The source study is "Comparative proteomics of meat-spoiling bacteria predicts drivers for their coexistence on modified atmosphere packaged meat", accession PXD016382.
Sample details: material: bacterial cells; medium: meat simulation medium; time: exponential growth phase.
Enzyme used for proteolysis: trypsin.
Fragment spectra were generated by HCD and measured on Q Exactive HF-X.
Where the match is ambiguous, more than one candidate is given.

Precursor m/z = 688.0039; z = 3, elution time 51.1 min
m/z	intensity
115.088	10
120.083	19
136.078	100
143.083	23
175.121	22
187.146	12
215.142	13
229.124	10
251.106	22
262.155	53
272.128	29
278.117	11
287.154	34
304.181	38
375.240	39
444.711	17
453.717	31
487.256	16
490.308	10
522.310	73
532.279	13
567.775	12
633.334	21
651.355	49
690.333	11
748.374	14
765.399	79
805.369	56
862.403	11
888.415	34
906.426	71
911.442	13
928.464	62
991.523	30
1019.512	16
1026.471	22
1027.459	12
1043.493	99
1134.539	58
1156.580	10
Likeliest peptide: FRPMTGDTLDYNEFISR (near certain, 99%)
Modified residues: none; Chemical formula: C91H136N24O29S; Calculated monoisotopic mass: 2060.9626 Da; Bonds covered: 11 of 16; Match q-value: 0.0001; Protein: Formate acetyltransferase (pflB, A0AAW9KBM5); Organism: Carnobacterium maltaromaticum
Peak annotations: 120.083 F immonium, 136.078 Y immonium, 175.121 y1, 187.146 TL-CO internal, 215.142 TL internal, 262.155 y2, 278.117 YN internal, 287.154 b2-NH3, 304.181 b2, 375.240 y3, 444.711 b8-H2O 2+, 453.717 b8 2+, 522.310 y4, 532.279 b4, 567.775 b10 2+, 651.355 y5, 748.374 y6-NH3, 765.399 y6, 888.415 b8-H2O, 906.426 b8, 911.442 y7-NH3, 928.464 y7, 991.523 a9, 1019.512 b9, 1026.471 y8-NH3, 1043.493 y8, 1134.539 b10, 1156.580 y9